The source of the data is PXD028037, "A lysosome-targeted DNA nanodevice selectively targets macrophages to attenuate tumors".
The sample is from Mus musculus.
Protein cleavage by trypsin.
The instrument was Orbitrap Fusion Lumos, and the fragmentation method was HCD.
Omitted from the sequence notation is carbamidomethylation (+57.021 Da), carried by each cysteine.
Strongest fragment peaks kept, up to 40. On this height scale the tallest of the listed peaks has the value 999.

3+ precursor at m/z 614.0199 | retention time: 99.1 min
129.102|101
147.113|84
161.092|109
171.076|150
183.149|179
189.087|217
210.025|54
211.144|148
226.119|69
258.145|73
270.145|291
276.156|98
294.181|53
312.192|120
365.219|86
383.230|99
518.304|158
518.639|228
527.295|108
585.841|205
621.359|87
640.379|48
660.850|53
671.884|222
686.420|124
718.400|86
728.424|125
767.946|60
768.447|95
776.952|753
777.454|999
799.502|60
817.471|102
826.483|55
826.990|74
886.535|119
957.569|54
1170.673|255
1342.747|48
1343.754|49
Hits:
1. TSVPLTAPQKVELTVEK (99%)
Chemical formula: C82H142N20O27; Theoretical neutral mass: 1839.0353 Da; Matched intensity: 87%; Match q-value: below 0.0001; Protein match: Ganglioside GM2 activator (Gm2a, Q60648); Species: Mus musculus
Peak labels:
129.10 y(1)-H2O
147.11 y(1)
161.09 a(2)
171.08 b(2)-H2O
183.15 internal PL-CO
189.09 b(2)
211.14 internal PL
226.12 internal PQ
258.15 y(2)-H2O
270.15 b(3)-H2O
276.16 y(2)
294.18 internal PLT-H2O
312.19 internal PLT
383.23 internal PLTA
518.30 y(14)(3+)
518.64 y(14)(3+)+i
585.84 y(10)(2+)
621.36 y(11)(2+)
671.88 y(12)(2+)
718.40 y(6)
728.42 y(13)(2+)
767.95 y(14)-H2O(2+)
768.45 y(14)-H2O(2+)+i
776.95 y(14)(2+)
777.45 y(14)(2+)+i
817.47 y(7)
826.48 y(15)(2+)
826.99 y(15)(2+)+i
1170.67 y(10)